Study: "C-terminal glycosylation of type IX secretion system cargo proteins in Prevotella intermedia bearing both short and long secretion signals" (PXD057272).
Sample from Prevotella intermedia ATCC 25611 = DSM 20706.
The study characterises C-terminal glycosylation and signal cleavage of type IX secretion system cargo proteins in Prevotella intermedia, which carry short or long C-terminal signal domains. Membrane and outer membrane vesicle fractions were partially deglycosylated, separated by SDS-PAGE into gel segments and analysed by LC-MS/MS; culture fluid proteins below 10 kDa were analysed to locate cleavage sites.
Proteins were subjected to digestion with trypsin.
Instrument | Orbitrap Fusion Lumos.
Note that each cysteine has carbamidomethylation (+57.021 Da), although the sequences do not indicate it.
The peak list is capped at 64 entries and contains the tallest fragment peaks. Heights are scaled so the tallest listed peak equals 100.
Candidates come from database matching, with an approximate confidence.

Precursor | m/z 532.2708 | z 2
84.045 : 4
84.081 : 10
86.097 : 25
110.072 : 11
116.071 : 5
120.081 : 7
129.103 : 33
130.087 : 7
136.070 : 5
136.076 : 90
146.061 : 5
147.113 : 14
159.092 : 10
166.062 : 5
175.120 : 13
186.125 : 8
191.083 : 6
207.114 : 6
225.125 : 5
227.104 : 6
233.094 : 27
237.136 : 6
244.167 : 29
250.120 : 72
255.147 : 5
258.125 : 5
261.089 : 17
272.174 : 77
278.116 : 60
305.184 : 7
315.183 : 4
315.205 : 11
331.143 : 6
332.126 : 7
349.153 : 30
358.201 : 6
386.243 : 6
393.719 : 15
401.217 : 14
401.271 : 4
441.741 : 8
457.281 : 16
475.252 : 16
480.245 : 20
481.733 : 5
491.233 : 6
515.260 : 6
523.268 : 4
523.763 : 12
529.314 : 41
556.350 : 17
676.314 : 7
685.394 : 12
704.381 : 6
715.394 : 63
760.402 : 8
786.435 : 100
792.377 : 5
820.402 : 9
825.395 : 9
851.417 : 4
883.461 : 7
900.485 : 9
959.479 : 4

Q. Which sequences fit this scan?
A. YNTEVAAAPK (90%)

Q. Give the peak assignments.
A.
84.045 → imm(E-H2O)
84.081 → imm(K-NH3)
129.103 → y1-H2O
130.087 → y1-NH3
136.076 → imm(Y)
147.113 → y1
244.167 → y2
250.120 → a2
261.089 → b2-NH3
278.116 → b2
315.205 → y3
386.243 → y4
441.741 → y9-H2O(2+)
457.281 → y5
523.268 → p-H2O(2+)
523.763 → p-NH3(2+)
556.350 → y6
685.394 → y7
786.435 → y8
883.461 → y9-NH3
900.485 → y9
Another precursor seems to contribute: NYAWKEPR, 2+, precursor 532.27. Ions: y1 175.120, y2 272.174, b3 349.153, y3 401.217, y4 529.314, y5 715.394, b6 792.377